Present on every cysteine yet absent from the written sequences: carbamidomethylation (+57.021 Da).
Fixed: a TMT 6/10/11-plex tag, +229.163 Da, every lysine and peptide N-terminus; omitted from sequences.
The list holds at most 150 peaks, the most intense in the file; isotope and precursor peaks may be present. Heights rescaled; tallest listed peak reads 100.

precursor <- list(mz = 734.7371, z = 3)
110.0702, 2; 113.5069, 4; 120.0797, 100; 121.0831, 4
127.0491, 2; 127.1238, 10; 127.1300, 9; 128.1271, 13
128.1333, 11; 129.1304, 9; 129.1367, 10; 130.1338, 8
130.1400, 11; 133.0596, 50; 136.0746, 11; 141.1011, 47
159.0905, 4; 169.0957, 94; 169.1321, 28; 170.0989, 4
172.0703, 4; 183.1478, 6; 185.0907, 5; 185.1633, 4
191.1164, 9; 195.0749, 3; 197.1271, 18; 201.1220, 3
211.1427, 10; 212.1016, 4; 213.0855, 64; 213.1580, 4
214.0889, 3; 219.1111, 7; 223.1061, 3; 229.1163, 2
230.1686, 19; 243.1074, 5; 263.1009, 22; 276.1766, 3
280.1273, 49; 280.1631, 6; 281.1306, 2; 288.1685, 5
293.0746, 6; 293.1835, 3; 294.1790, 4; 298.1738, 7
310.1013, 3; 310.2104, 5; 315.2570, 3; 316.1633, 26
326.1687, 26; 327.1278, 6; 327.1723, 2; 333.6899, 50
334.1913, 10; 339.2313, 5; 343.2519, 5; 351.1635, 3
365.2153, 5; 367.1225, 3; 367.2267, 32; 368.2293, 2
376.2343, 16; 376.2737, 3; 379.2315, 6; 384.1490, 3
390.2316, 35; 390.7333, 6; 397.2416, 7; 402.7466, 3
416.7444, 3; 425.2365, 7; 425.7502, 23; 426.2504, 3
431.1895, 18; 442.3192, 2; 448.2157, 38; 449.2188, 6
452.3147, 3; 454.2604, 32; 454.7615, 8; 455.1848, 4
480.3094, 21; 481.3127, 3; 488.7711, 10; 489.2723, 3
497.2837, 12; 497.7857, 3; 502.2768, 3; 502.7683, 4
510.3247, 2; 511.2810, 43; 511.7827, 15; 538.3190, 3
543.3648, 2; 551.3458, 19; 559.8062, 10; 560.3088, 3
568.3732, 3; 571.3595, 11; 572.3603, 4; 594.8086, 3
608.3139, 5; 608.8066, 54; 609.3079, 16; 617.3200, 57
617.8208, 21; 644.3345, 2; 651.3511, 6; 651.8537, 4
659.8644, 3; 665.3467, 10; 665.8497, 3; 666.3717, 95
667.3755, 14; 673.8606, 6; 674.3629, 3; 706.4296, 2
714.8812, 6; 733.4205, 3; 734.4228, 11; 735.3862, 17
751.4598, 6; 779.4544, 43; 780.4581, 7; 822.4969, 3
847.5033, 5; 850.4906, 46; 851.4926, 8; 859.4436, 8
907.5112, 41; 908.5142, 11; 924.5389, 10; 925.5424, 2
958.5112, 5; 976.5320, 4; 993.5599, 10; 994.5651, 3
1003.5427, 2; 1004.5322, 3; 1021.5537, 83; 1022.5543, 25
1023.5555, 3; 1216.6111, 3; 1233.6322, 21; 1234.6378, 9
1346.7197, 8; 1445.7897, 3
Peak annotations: 133.0596: y1 +N | 280.1273: y2 +F | 351.1635: y3 +A | 448.2157: y4 +P | 644.3345: y6 +PV | 367.2267: b1 +H | 480.3094: b2 +I | 551.3458: b3 +A | 276.1766: b3(2+) | 666.3717: b4 +D | 333.6899: b4(2+) | 779.4544: b5 +L | 390.2316: b5(2+) | 850.4906: b6 +A | 425.7502: b6(2+) | 907.5112: b7 +G | 454.2604: b7(2+) | 1021.5537: b8 +N | 511.2810: b8(2+) | 559.8062: b9(2+) +P | 1233.6322: b10 +D | 617.3200: b10(2+) | 1346.7197: b11 +L | 673.8606: b11(2+) | 1445.7897: b12 +V | 263.1009: y2-17 | 431.1895: y4-17 | 416.7444: b6-18(2+) | 1003.5427: b8-18 | 1004.5322: b8-17 | 502.2768: b8-18(2+) | 502.7683: b8-17(2+) | 1216.6111: b10-17 | 608.3139: b10-18(2+) | 608.8066: b10-17(2+) | 665.3467: b11-17(2+) | 714.8812: b12-17(2+) | 339.2313: a1 | 452.3147: a2 | 751.4598: a5 | 822.4969: a6 | 993.5599: a8 | 141.1011: PA-28 internal | 169.0957: PA internal | 169.1321: PV-28 internal | 172.0703: GN internal | 183.1478: LP-28 internal | 185.0907: PD-28 internal | 185.1633: LV-28 internal | 191.1164: AF-28 internal | 197.1271: PV internal | 201.1220: DL-28 internal | 211.1427: LP internal | 212.1016: NP internal | 213.0855: PD internal | 213.1580: LV internal | 219.1111: AF internal | 229.1163: DL internal | 243.1074: AGN internal | 294.1790: PVP internal | 310.2104: VLP internal | 316.1633: PAF internal | 326.1687: PDL internal | 327.1278: NPD internal | 365.2153: PVPA internal | 384.1490: GNPD internal | 425.2365: PDLV internal | 538.3190: PDLVL internal | 110.0702: imm. H | 120.0797: imm. F | 230.1686: whole tag | 127.1238: reporter ion | 127.1300: reporter ion | 128.1271: reporter ion | 128.1333: reporter ion | 129.1304: reporter ion | 129.1367: reporter ion | 130.1338: reporter ion | 130.1400: reporter ion | 121.0831: imm. F+i | 170.0989: PA internal+i | 214.0889: PD internal+i | 281.1306: y2+i | 327.1723: PDL internal+i | 334.1913: b4(2+)+i | 368.2293: b1+i | 390.7333: b5(2+)+i | 426.2504: b6(2+)+i | 449.2188: y4+i | 454.7615: b7(2+)+i | 481.3127: b2+i | 511.7827: b8(2+)+i | 560.3088: b9(2+)+i | 609.3079: b10-17(2+)+i | 617.8208: b10(2+)+i | 665.8497: b11-17(2+)+i | 667.3755: b4+i | 674.3629: b11(2+)+i | 780.4581: b5+i | 851.4926: b6+i | 908.5142: b7+i | 994.5651: a8+i | 1022.5543: b8+i | 1023.5555: b8+2i | 1234.6378: b10+i
Best hit: HIADLAGNPDLVLPVPAFN (0.99)
Molecular formula: C99[13C]4H161N24[15N]O28
Mass error: -6.9 ppm
Backbone bonds with an ion: 17 of 18
Peptide ends: one end was not made by the enzyme
Residues whose order the peaks leave open: P14-V15

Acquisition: Digested with trypsin. Fragmentation used: HCD.